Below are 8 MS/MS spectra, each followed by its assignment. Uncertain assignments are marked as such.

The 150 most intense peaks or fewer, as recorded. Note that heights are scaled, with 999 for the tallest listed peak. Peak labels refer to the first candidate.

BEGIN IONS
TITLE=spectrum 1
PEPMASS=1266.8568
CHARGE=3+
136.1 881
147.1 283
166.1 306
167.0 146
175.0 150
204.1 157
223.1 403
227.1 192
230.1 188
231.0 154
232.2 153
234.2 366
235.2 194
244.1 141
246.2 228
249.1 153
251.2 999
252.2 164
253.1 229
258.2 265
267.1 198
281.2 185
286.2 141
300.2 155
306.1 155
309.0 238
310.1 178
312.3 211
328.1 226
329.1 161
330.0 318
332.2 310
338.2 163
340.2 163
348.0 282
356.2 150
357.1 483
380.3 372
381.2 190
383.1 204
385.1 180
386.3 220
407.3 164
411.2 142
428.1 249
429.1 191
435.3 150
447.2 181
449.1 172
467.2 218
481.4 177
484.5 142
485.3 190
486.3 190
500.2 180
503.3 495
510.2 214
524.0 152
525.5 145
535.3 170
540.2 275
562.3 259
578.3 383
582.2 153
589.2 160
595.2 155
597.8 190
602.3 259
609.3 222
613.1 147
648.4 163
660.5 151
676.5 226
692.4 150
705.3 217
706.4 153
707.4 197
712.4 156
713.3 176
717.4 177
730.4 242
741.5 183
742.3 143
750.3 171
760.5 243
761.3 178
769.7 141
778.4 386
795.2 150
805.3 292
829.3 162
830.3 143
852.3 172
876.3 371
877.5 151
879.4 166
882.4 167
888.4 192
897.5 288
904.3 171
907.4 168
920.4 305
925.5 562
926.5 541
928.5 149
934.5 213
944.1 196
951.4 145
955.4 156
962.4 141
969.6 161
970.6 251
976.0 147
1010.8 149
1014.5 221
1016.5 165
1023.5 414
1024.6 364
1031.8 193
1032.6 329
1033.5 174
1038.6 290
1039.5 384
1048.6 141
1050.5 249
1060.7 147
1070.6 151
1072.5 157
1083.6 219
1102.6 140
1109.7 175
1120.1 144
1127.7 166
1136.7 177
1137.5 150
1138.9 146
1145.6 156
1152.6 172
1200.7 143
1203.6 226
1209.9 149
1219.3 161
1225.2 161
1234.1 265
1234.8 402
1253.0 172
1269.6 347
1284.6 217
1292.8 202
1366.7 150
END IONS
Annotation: Imm-Y (136.1); y1 (147.1); a2 (223.1); y2 (246.2); b2 (251.2); b3 (380.3); y4-H2O (485.3); y4 (503.3); b5-H3PO4 (578.3); y5 (602.3); y6 (730.4); b7-H3PO4 (778.4); b6 (805.3); b7 (876.3); b8-H3PO4 (925.5); b8 (1023.5); y17-H3PO4²⁺ (1032.6); y11 (1269.6)
Candidate: LHES[+79.9663]EEAFIPDDSSQYRT[+79.9663]PS[+79.9663]PGEQQQVQEVK
How sure: 0.35
Competing matches: LHES[+79.9663]EEAFIPDDS[+79.9663]SQYRTPS[+79.9663]PGEQQQVQEVK, 0.15; LHES[+79.9663]EEAFIPDDSS[+79.9663]QYRTPS[+79.9663]PGEQQQVQEVK, 0.15; LHES[+79.9663]EEAFIPDDS[+79.9663]SQYRT[+79.9663]PSPGEQQQVQEVK, 0.10
Neutral mass: 3797.549 Da

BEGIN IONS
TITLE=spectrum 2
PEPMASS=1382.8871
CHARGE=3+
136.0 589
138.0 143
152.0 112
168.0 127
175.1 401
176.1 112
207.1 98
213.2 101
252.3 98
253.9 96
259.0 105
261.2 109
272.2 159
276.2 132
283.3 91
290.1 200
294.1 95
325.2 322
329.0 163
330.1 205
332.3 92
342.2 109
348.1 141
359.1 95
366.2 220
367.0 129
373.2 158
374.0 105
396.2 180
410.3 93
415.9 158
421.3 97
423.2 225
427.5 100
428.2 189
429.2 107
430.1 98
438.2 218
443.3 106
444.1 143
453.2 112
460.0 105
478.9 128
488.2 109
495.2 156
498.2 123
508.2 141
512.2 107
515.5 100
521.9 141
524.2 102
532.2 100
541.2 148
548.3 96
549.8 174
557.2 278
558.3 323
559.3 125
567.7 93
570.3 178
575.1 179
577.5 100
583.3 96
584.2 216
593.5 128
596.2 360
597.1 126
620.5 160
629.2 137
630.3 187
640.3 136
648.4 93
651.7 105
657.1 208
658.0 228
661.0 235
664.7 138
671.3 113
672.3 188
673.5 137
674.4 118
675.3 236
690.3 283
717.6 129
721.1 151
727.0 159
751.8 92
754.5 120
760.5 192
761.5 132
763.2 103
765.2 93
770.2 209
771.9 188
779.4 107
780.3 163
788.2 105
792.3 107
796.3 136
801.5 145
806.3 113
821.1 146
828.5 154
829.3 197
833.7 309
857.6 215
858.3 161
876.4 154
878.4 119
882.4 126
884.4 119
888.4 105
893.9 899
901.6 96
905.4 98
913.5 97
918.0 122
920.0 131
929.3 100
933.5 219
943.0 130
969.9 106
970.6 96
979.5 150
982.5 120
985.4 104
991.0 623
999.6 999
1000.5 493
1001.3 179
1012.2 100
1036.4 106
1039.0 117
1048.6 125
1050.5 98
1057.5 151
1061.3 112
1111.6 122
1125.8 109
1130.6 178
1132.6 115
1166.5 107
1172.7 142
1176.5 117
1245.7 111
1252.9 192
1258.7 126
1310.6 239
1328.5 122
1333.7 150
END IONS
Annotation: -
Candidate: not identified
Neutral mass: 4145.639 Da

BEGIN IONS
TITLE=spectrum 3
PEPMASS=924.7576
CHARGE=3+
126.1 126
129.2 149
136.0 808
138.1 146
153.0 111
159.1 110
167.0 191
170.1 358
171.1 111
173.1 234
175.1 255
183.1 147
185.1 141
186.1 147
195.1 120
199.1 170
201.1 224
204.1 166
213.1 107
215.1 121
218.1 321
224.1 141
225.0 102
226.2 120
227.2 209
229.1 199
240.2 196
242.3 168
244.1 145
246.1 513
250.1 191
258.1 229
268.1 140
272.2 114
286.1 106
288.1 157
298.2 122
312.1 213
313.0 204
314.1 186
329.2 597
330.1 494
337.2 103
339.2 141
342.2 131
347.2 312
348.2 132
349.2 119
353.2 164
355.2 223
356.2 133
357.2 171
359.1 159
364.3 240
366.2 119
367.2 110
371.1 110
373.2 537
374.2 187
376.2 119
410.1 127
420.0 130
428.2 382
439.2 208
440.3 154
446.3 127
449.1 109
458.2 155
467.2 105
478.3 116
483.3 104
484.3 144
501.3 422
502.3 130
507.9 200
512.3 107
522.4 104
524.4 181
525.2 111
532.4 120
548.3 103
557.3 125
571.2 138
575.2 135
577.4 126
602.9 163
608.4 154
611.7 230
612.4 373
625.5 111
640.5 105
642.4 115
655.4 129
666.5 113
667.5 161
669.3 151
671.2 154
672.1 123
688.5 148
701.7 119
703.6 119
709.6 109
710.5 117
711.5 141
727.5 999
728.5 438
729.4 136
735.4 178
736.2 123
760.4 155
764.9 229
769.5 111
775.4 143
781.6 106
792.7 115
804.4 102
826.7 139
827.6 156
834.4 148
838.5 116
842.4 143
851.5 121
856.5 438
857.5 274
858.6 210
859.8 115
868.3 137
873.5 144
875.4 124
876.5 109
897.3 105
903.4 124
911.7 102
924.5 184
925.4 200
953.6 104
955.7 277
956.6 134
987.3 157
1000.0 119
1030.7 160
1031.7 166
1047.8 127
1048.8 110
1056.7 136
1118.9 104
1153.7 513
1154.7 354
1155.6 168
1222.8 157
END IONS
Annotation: y1 (175.1); a2 (218.1); b2-NH3 (229.1); b2 (246.1); y2-H2O (258.1); b3-H2O (329.2); b3 (347.2); y3 (373.2); y3+i (374.2); b4 (446.3); y4-H2O (483.3); y4-NH3 (484.3); y4 (501.3); y4+i (502.3); b5 (575.2); y12²⁺ (711.5); y6 (727.5); y6+i (728.5); y7-H2O (838.5); y7 (856.5); y7+i (857.5); y10 (1153.7); y10+i (1154.7)
Candidate: NMTVEQLLTGS[+79.9663]PTS[+79.9663]PTVEPEKPTR
How sure: 0.70
Competing matches: NMTVEQLLT[+79.9663]GSPTS[+79.9663]PTVEPEKPTR, 0.15; NMTVEQLLTGSPT[+79.9663]S[+79.9663]PTVEPEKPTR, 0.10
Neutral mass: 2771.251 Da

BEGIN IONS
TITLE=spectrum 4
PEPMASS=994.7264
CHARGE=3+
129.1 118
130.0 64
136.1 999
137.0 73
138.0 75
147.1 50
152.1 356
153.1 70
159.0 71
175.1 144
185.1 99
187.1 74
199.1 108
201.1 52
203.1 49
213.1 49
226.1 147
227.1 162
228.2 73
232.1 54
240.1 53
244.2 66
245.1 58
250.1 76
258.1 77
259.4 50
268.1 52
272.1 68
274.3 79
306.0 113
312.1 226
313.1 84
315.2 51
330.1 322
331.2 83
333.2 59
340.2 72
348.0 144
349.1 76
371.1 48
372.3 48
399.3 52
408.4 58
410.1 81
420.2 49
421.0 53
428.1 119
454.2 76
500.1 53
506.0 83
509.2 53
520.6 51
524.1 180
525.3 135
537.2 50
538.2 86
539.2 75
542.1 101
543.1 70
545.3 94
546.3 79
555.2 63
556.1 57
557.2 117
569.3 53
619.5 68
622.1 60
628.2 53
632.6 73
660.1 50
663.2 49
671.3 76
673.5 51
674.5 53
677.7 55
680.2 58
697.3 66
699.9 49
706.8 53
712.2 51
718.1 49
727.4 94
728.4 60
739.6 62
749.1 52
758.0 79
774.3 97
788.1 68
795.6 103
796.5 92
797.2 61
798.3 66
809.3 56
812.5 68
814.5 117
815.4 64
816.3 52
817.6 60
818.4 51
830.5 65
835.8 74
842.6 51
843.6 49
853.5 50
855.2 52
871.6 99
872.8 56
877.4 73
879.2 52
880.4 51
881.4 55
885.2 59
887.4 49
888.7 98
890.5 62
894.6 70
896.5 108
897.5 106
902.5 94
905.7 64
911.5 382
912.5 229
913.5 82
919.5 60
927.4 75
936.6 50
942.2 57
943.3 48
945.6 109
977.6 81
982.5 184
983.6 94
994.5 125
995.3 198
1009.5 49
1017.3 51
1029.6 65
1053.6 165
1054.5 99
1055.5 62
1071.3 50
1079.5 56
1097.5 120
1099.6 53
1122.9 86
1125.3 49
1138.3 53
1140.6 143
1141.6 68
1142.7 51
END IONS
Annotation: -
Candidate: no reliable match
Neutral mass: 2981.157 Da

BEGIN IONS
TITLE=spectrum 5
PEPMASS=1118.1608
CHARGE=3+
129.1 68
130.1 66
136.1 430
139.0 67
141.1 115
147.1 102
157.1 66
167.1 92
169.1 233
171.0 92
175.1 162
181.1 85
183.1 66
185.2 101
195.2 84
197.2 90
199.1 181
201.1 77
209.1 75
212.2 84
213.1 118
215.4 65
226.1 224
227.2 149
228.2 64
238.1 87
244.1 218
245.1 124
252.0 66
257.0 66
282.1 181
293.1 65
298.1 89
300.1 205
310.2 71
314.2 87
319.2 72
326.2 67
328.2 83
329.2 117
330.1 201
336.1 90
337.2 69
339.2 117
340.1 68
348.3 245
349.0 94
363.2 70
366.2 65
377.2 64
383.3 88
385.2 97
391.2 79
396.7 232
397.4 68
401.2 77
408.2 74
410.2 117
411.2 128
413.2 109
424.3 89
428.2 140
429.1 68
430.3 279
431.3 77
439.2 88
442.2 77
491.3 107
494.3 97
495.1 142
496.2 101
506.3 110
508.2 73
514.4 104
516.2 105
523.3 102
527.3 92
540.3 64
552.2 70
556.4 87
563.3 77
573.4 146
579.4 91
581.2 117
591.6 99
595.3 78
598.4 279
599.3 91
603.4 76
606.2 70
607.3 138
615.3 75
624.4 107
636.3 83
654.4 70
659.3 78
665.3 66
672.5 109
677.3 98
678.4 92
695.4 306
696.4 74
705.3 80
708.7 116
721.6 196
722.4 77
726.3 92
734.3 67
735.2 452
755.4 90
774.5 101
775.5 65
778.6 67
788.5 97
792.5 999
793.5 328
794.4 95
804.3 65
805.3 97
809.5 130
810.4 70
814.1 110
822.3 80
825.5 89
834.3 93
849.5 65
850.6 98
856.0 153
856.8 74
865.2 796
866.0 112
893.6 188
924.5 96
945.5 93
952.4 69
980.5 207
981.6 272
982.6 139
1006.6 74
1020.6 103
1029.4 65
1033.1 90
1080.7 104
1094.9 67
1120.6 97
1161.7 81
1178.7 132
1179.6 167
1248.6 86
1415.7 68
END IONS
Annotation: b2-H2O (141.1); y3²⁺ (167.1); y1 (175.1); a4 (329.2); b4-H2O (339.2); y8²⁺ (396.7); y4-NH3 (413.2); y4 (430.3); y4+i (431.3); y6 (598.4); y6+i (599.3); b7-H2O (654.4); y7 (695.4); y7+i (696.4); b8-H3PO4 (755.4); y8-H2O (774.5); y8 (792.5); y8+i (793.5); y17-H3PO4²⁺ or a8 (825.5); y9 (893.6); y10 (980.5); y15-H3PO4 (1415.7)
Candidate: GTTPSDLT[+79.9663]PDDSPLQSFPAS[+79.9663]PTSTPPPAPASR
How sure: 0.25
Competing matches: GTTPSDLTPDDS[+79.9663]PLQSFPAS[+79.9663]PTSTPPPAPASR, 0.20; GTTPSDLT[+79.9663]PDDS[+79.9663]PLQSFPASPTSTPPPAPASR, 0.10; GTT[+79.9663]PSDLTPDDSPLQSFPAS[+79.9663]PTSTPPPAPASR, 0.05
Neutral mass: 3351.461 Da

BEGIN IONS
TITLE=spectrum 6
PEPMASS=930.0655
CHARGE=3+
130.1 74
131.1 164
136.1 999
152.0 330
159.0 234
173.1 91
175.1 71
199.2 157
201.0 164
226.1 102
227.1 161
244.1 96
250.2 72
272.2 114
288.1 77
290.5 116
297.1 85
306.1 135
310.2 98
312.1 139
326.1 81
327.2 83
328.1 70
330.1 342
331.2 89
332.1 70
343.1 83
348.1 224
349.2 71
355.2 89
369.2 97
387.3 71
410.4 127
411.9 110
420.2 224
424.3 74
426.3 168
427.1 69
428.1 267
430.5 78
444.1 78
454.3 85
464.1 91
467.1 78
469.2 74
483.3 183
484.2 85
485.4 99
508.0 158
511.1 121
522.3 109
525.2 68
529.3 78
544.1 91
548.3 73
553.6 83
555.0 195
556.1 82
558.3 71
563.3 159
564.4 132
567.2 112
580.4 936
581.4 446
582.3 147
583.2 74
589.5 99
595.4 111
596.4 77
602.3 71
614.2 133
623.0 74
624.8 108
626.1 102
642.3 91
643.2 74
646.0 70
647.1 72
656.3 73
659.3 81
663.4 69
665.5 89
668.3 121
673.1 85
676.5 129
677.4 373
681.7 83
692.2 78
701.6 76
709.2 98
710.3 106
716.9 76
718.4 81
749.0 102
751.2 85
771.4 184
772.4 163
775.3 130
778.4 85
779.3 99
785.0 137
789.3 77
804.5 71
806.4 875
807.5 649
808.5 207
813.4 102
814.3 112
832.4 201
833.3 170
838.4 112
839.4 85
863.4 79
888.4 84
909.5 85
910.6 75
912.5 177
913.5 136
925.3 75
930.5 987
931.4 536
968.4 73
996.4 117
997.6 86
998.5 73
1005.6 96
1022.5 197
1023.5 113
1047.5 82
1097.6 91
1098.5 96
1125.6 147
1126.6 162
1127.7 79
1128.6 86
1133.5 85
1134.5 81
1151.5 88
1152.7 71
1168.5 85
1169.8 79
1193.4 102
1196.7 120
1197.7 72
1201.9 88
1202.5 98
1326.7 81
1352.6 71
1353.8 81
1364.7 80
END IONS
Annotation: -
Candidate: unknown
Neutral mass: 2787.175 Da

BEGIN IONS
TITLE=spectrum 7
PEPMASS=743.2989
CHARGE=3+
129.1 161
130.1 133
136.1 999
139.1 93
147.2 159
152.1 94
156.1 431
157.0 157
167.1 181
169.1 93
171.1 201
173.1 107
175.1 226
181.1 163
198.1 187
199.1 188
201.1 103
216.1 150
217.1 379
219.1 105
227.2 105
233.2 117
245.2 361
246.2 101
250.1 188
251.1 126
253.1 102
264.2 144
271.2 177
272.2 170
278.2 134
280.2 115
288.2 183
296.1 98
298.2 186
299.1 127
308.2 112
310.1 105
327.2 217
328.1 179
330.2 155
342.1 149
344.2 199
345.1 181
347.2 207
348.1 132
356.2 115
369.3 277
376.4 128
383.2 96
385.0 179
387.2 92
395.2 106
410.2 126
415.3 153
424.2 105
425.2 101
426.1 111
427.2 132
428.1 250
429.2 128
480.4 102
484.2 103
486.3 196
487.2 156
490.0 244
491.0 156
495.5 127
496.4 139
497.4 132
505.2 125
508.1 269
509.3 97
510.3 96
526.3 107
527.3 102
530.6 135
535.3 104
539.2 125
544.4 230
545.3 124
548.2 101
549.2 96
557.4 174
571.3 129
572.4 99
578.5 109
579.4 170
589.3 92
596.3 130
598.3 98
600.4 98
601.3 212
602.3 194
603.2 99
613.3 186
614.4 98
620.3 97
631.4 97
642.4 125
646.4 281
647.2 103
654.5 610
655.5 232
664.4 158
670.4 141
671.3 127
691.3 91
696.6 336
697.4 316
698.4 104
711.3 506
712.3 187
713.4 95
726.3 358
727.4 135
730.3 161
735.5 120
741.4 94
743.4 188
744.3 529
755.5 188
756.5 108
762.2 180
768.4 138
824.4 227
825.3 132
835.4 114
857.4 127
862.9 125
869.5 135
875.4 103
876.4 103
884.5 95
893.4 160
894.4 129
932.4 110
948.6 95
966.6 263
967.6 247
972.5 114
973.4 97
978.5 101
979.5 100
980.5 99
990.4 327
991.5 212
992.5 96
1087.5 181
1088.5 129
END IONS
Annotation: Imm-Y (136.1); y1 (156.1); b2 (216.1); y2 (271.2); y3 (342.1); y5 (486.3); y10²⁺ (544.4); b5 (589.3); y6 (601.3); y13-H2O²⁺ (726.3); y7 (730.3); y13²⁺ (735.5); y8 (893.4); y9 (990.4); y9+i (991.5); y10 (1087.5); y10+i (1088.5)
Candidate: QSEPFVASQS[+79.9663]PPYEDGSADH
How sure: 0.85
Competing matches: QSEPFVAS[+79.9663]QSPPYEDGSADH, 0.10
Theoretical neutral mass: 2226.8743 Da; Intensity explained: 17%; Bonds covered: 12 of 19; Neutral mass: 2226.875 Da

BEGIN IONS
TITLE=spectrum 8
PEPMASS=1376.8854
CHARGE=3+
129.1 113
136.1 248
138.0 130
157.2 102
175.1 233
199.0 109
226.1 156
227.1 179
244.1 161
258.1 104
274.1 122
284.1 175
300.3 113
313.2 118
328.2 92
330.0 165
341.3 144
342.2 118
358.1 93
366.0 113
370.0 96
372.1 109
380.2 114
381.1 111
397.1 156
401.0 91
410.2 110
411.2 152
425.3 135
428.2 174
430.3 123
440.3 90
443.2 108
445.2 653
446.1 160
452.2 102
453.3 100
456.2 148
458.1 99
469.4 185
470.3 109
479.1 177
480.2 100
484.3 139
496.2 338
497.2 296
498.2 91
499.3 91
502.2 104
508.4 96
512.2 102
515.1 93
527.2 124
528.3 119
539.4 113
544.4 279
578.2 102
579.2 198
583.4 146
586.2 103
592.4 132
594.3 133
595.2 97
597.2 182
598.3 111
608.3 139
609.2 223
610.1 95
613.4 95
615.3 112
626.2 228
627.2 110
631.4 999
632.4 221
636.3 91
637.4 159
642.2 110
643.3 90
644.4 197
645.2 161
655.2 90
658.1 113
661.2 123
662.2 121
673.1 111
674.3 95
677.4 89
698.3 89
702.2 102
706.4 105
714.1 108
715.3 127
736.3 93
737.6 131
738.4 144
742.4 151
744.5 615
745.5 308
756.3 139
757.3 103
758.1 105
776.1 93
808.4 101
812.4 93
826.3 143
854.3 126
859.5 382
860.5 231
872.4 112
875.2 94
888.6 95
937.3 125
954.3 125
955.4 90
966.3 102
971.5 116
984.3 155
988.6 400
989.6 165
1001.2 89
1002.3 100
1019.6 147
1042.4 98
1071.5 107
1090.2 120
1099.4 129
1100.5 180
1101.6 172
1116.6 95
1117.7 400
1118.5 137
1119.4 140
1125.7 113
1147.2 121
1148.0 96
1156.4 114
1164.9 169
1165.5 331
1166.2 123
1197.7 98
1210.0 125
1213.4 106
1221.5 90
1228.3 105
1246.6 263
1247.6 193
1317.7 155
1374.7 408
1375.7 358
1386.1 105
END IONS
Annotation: y1-H2O (157.2); y1 (175.1); b2-H2O (226.1); b2-NH3 (227.1); b2 (244.1); y2 (274.1); b4-H2O or y4-NH3 (428.2); y4 (445.2); y5 (544.4); y6-H2O (613.4); y6 (631.4); y6+i (632.4); y7 (744.5); y7+i (745.5); y8 (859.5); y8+i (860.5); y9-NH3 (971.5); y9 (988.6); y9+i (989.6); y10 (1117.7); y10+i (1118.5); b10-NH3 (1119.4); y21²⁺ (1165.5); y11 (1246.6); y11+i (1247.6); y12 (1317.7); y13 (1374.7); y13+i (1375.7)
Candidate: ENDSSEEMDVLQASS[+79.9663]PVSDDTT[+79.9663]QEGAEEEDISVGNVR
How sure: 0.20
Competing matches: ENDSSEEMDVLQAS[+79.9663]S[+79.9663]PVSDDTTQEGAEEEDISVGNVR, 0.20; ENDSSEEMDVLQASS[+79.9663]PVSDDT[+79.9663]TQEGAEEEDISVGNVR, 0.10; ENDSSEEMDVLQASS[+79.9663]PVS[+79.9663]DDTTQEGAEEEDISVGNVR, 0.10
Neutral mass: 4127.634 Da

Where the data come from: Organism: Mus musculus. The instrument used was Orbitrap Fusion Lumos. Fragment tolerance: 0.5 m/z.